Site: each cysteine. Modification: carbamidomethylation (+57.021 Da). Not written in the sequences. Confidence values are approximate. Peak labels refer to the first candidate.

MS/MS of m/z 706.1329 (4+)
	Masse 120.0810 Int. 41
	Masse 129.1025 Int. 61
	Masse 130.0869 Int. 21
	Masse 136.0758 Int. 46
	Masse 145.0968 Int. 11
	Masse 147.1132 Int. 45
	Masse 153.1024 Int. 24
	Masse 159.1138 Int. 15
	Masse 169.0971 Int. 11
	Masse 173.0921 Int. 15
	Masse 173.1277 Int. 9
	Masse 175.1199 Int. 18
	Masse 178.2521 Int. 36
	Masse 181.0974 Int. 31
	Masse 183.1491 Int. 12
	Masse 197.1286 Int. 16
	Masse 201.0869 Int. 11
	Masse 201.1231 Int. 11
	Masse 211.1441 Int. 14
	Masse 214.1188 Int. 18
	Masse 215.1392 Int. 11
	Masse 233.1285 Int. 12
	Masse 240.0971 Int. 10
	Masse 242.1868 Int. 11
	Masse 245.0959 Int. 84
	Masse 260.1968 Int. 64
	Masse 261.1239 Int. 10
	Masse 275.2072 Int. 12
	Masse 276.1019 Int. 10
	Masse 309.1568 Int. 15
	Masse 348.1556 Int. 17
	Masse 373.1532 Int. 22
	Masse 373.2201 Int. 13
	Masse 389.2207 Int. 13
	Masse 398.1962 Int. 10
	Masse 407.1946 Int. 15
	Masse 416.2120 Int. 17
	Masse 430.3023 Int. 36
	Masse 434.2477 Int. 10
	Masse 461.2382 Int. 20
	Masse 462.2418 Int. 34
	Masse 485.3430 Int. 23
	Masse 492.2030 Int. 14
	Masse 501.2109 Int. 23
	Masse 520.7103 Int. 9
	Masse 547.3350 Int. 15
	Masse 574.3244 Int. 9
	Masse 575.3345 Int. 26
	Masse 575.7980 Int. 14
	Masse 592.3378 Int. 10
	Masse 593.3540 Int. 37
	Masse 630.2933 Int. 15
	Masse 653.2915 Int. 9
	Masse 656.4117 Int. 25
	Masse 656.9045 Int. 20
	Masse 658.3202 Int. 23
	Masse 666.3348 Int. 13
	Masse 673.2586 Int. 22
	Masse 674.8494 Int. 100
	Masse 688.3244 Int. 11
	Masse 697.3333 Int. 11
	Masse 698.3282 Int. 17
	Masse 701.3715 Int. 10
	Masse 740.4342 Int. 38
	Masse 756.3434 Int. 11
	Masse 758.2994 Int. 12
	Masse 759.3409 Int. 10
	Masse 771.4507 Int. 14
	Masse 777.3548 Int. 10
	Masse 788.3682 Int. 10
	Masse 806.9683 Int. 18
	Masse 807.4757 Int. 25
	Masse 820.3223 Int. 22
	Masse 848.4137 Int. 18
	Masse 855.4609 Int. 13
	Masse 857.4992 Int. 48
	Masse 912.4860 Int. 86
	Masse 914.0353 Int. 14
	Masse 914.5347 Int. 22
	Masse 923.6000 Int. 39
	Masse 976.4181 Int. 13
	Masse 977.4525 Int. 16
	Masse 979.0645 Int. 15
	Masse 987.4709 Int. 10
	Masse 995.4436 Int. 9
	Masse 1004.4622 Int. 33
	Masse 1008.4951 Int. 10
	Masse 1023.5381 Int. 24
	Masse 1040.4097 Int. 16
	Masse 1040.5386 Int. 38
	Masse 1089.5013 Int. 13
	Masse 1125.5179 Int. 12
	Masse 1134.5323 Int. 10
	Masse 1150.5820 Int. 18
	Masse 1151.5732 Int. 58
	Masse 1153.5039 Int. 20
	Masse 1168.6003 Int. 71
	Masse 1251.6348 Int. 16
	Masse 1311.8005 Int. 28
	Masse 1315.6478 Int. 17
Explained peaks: {"147.11": "y1", "275.21": "y2", "485.34": "y4", "923.60": "y8", "1311.80": "y11", "656.41": "y11(2+)", "771.45": "y13(2+)", "806.97": "y14(2+)", "857.50": "y15(2+)", "914.04": "y16(2+)", "995.44": "b9", "129.10": "y1-H2O", "130.09": "y1-NH3", "630.29": "b6-H2O", "777.35": "b7-H2O", "977.45": "b9-H2O", "120.08": "immonium F", "136.08": "immonium Y", "807.48": "y14(2+) isotope", "914.53": "y16(2+) isotope"}
Candidates:
#1 QMTVSTFAEITATEPYKPLVEPLKK (prob. 90%)
Mods: none
Matched intensity: 24%
Cleavages seen: 9 of 24
Taxon: Moorella thermoacetica
Measured neutral mass: 2820.502 Da
Order taken from the database: Q1-E9, T13-E14, P15-K17, P18-E21, P22-L23

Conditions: The sample was obtained from Moorella thermoacetica ATCC 39073. Sample details: strain: ATCC 39073. Proteins were subjected to digestion with trypsin. Setup: Orbitrap Fusion Lumos, HCD.